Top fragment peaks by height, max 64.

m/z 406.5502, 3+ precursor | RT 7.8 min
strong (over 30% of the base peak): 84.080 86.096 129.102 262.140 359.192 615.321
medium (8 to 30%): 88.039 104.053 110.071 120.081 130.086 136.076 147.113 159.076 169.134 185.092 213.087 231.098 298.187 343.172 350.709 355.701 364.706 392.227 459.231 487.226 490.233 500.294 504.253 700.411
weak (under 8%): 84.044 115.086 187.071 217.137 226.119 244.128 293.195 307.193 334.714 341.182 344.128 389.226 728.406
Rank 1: DARGSKLMPDK (90%)
PTMs: none | Elemental formula: C50H88N16O17S | Monoisotopic mass: 1216.6234 Da | Error: +4.4 ppm | Intensity explained: 79% | Bond coverage: 8 of 10 | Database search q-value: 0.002 | Precursor neutral mass: 1216.629 Da | Residues the ladder does not order: D1-A2, G4-S5
Peak labels:
84.080  imm(K-NH3)
86.096  imm(L/I)
88.039  a1
104.053  imm(M)
129.102  y1-H2O
130.086  y1-NH3
147.113  y1
159.076  a2
185.092  internal-PD-CO
187.071  b2
213.087  internal-PD
244.128  y2-H2O
262.140  y2
341.182  y3-H2O
343.172  b3
344.128  internal-MPD
355.701  b7-H2O 2+
359.192  y3
364.706  b7 2+
459.231  a5
487.226  b5
490.233  y4
615.321  b6
700.411  a7
728.406  b7

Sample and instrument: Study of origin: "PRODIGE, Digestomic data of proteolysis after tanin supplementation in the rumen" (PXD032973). The biological material was derived from Medicago x varia. The peptides were not produced by a protease digestion step.